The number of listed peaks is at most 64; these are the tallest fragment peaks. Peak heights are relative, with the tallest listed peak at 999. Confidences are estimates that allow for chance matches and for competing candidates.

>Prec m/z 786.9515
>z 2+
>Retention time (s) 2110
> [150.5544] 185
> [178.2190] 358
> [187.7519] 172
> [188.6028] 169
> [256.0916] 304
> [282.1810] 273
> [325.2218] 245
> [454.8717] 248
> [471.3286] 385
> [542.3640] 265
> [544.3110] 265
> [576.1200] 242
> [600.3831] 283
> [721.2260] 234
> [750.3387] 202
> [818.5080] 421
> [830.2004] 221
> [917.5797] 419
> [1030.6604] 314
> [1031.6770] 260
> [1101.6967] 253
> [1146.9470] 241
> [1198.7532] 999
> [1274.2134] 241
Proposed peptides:
#1 GDTTPALVYIAPVKK, 0.99
Mods: none
Formula: C73H121N17O21
Mass error: -2.4 ppm
Share of listed intensity explained: 58%
Cleavages seen: 7 of 14
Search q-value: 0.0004
Protein match: Hypothetical lipoprotein (Fjoh_0405, A5FMX3)
Residues: 178-192
Measured neutral mass: 1571.888 Da
Cleavage: one end was not made by the enzyme
Order taken from the database: G1-T4, Y9-I10, P12-K15
Annotated peaks: 1198.7532: y11, 818.5080: y7, 917.5797: y8, 471.3286: y4, 1030.6604: y9, 256.0916: b3-H2O, 282.1810: internal PAL, 542.3640: y5, 544.3110: internal PALVY, 1101.6967: y10, 325.2218: internal PVK

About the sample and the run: Origin (species): Flavobacterium johnsoniae UW101. Conditions of this sample: strain: UW101; extract: SDS-PAGE gel bands, trypsin digest. Digestion enzyme: trypsin. The measurements were made on Orbitrap Fusion Lumos.